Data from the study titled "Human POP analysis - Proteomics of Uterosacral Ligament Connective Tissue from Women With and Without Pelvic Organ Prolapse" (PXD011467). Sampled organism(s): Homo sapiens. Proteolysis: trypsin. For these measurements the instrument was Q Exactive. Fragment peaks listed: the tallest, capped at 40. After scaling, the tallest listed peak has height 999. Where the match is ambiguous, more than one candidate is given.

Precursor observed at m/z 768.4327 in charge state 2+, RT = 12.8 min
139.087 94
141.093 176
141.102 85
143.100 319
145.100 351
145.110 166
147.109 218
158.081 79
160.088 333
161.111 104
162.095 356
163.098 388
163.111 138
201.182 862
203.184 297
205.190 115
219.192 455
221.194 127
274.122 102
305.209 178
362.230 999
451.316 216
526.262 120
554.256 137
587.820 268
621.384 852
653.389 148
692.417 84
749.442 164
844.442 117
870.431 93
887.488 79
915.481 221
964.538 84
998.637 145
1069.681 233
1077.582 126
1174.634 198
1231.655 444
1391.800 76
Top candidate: (+304.21)-GPP(+15.99)GSAGAP(+15.99)GK(+304.21)
Reliability: 0.75
Annotated peaks: cleaved tag = 305.209; b1+ = 362.230; y1+ = 451.316; y10++ = 587.820; y3+ = 621.384; y4+ = 692.417; y5+ = 749.442; b7+ = 844.442; a8+ = 887.488; b8+ = 915.481; y8+ = 964.538; y9+ = 1077.582; y10+ = 1174.634